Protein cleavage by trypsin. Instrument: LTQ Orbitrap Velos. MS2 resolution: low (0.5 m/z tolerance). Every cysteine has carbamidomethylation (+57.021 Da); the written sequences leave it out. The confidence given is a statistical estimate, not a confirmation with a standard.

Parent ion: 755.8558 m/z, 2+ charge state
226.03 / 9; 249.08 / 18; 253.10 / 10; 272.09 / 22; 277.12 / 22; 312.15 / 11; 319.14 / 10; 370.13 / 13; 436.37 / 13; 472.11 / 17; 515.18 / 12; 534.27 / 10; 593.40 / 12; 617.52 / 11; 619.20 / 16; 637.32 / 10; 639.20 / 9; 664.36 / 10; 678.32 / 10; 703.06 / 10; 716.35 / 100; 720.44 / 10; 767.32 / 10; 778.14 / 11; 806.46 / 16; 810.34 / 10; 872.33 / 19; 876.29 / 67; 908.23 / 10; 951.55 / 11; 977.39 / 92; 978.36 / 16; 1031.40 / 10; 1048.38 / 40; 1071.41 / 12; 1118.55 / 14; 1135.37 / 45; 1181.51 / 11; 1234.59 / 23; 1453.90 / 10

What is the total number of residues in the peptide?
Peptide length = 12 residues.

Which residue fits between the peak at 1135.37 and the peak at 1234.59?
Peak-to-peak difference 99.22; matches valine (V), residue mass 99.07.

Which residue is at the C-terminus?
It is arginine (R).

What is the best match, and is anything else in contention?
LYVSATCPFCHR [99%]

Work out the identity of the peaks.
a2: 249.08
b2: 277.12
y2: 312.15
y3: 472.11
b5: 534.27
y4: 619.20
y5: 716.35
a7: 767.32
y6: 876.29
y7: 977.39
y7 isotope: 978.36
y8-NH3: 1031.40
y8: 1048.38
y9: 1135.37
b10-H2O: 1181.51
y10: 1234.59

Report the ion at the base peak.
The ion observed at m/z 716.35 is y5. It represents the last 5 residues (PFCHR), charge 1+.

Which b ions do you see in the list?
b2 and b5.

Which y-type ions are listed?
y2, y3, y4, y5, y6, y7, y8, y9 and y10.

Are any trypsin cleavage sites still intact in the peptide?
Count: 0.